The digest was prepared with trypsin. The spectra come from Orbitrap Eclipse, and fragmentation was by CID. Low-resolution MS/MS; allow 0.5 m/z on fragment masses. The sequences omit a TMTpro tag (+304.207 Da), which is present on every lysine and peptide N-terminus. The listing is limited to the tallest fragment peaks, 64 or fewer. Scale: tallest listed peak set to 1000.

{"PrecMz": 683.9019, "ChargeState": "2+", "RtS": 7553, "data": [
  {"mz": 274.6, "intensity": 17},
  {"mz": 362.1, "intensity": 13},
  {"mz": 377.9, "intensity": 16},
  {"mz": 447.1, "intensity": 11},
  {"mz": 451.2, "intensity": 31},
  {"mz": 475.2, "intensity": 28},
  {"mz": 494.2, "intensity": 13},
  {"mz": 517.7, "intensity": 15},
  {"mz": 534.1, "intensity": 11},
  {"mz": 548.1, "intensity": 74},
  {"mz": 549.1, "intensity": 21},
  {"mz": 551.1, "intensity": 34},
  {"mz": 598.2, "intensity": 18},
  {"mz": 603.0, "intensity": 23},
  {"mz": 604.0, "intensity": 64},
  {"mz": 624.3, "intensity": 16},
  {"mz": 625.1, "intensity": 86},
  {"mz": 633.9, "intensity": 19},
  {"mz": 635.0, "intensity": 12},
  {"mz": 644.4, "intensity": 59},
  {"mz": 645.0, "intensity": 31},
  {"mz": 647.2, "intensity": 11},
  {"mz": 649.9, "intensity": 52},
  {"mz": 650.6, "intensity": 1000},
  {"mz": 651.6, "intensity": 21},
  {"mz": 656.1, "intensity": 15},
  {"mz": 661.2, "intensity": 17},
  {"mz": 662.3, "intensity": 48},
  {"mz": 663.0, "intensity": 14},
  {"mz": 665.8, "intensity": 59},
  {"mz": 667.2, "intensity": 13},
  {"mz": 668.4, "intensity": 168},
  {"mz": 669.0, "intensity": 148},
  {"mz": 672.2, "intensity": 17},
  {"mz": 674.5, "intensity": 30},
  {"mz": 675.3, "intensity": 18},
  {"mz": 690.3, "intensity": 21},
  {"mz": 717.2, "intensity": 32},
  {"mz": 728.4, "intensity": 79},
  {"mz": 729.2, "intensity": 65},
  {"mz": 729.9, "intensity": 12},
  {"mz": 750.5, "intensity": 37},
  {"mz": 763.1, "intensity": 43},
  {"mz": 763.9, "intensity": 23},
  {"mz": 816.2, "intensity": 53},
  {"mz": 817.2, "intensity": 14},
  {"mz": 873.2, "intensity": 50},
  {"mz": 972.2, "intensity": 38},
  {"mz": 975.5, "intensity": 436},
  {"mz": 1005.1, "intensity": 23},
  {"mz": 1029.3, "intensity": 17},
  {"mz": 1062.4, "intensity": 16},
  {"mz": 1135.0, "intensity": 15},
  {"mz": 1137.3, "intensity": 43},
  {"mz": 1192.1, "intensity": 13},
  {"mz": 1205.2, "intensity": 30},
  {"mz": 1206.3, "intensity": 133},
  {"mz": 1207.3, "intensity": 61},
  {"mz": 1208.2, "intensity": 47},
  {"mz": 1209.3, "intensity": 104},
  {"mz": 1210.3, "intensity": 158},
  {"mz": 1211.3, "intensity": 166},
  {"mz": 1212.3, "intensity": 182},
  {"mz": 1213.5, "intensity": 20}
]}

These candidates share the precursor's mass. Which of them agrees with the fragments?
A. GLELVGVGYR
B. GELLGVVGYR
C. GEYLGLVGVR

It's A: GLELVGVGYR.

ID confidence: 99%
Ions assigned: 551.1 (y5); 604.0 (b3); 649.9 (y6); 717.2 (b4); 763.1 (y7); 816.2 (b5); 817.2 (b5 M+1); 873.2 (b6); 972.2 (b7); 1005.1 (y9)